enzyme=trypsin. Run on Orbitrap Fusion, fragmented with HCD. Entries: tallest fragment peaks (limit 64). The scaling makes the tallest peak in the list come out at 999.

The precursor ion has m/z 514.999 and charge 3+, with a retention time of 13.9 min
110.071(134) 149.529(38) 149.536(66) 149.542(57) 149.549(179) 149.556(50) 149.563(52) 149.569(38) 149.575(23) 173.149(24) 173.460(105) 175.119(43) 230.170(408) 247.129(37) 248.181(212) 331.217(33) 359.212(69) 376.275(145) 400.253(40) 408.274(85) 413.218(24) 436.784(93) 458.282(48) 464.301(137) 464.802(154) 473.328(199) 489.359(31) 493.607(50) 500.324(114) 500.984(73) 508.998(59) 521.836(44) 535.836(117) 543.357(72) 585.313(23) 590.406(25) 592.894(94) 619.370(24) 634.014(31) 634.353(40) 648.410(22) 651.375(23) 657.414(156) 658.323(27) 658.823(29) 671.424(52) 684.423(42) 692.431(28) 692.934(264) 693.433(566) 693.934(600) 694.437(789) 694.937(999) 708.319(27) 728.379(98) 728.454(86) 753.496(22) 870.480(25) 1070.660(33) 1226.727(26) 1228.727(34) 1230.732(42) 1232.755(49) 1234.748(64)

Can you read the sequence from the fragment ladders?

For precursor m/z 514.999 and charge 3+: neutral mass 1541.975 Da.

y-ion series, C-terminus onward, starting at 19.018 (water plus a proton):
y1 376.275: +357.257 = K(+229.16)
y2 473.328: +97.053 = P
y4 671.424: +198.096 = a gap, perhaps P + T
y5 728.454: +57.030 = G
Gap from the last y ion to MH+: 814.53 = a gap that this step does not resolve

The b ions, taken from the N-terminus, build up from a proton (1.007):
b1 359.212: +358.205 = E with the terminal +229.16
b2 458.282: +99.070 = V
b ion 1070.660: +612.378 = a gap that this step does not resolve
Between the last b ion and the whole peptide (MH+ - H2O): 454.31 = a gap, perhaps K(+229.16) + P

Between the cleavages of b 458.282 and y 728.454, by the precursor mass: 357.25 = K(+229.16)

Putting the steps together: (+229.16)-EVK(+229.16)G<198.096>PK(+229.16). This is not a full sequence.

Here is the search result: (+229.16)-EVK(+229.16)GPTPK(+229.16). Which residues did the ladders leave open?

198.096 = PT (calculated 198.100)
The peptide's calculated mass is 1541.975 Da.

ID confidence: firm
Matched peaks: 376.28 y1; 473.33 y2; 671.42 y4; 728.45 y5; 543.36 y6++; 592.89 y7++; 359.21 b1; 458.28 b2; 408.27 b3++; 436.78 b4++; 1070.66 b6; 535.84 b6++; 331.22 a1; 509.00 p-H2O+++; 230.17 intact tag